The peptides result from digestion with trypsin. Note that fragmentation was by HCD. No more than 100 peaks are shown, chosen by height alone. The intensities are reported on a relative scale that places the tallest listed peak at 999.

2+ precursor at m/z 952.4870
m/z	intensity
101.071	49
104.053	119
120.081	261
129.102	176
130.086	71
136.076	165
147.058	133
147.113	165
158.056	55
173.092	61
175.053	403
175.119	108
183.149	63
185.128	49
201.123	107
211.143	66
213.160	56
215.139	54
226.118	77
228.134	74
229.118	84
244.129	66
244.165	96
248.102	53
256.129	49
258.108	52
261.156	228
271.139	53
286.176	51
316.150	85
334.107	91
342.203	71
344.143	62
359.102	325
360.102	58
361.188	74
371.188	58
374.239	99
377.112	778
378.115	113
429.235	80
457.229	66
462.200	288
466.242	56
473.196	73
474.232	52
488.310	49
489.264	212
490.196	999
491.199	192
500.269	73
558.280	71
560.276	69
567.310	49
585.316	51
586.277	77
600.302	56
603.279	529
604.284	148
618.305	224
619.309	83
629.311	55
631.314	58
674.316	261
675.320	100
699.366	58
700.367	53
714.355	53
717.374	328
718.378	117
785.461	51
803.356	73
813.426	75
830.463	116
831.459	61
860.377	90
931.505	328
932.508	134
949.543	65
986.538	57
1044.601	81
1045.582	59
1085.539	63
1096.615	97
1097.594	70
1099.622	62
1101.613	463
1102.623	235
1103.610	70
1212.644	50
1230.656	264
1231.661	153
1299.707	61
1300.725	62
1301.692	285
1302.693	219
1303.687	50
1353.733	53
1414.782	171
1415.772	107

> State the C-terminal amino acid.
K, that is, lysine.

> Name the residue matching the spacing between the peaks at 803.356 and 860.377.
A gap of 57.021 fits glycine (G), residue mass 57.021.

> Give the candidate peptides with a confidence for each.
[Carbamyl]-MSDILAEGITIVEDINK (0.99)

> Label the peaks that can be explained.
104.053 is imm. M; 129.102 is y1-H2O; 130.086 is y1-NH3; 147.058 is a1; 147.113 is y1; 175.053 is b1; 185.128 is internal LA; 201.123 is internal DI-CO; 213.160 is internal IV; 215.139 is internal IT; 228.134 is internal IN; 229.118 is internal DI; 244.129 is y2-NH3; 258.108 is internal AEG; 261.156 is y2; 316.150 is internal SDI; 342.203 is internal DIL; 344.143 is internal VED; 359.102 is b3-H2O; 360.102 is b3-H2O isotope; 374.239 is y3; 377.112 is b3; 378.115 is b3 isotope; 429.235 is internal SDIL; 457.229 is internal IVED; 462.200 is a4; 489.264 is y4; 490.196 is b4; 491.199 is b4 isotope; 600.302 is y5-H2O; 603.279 is b5; 604.284 is b5 isotope; 618.305 is y5; 619.309 is y5 isotope; 674.316 is b6; 675.320 is b6 isotope; 699.366 is y6-H2O; 700.367 is y6-H2O isotope; 717.374 is y6; 718.378 is y6 isotope; 803.356 is b7; 813.426 is y7-NH3; 830.463 is y7; 831.459 is y7 isotope; 860.377 is b8; 931.505 is y8; 932.508 is y8 isotope; 1044.601 is y9; 1101.613 is y10; 1102.623 is y10 isotope; 1212.644 is y11-H2O; 1230.656 is y11; 1231.661 is y11 isotope; 1301.692 is y12; 1302.693 is y12 isotope; 1303.687 is y12 2nd isotope; 1414.782 is y13

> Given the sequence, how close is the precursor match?
Referenced to the computed m/z of 952.4877, the error is -0.7 ppm.

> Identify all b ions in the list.
b1, b3, b4, b5, b6, b7 and b8.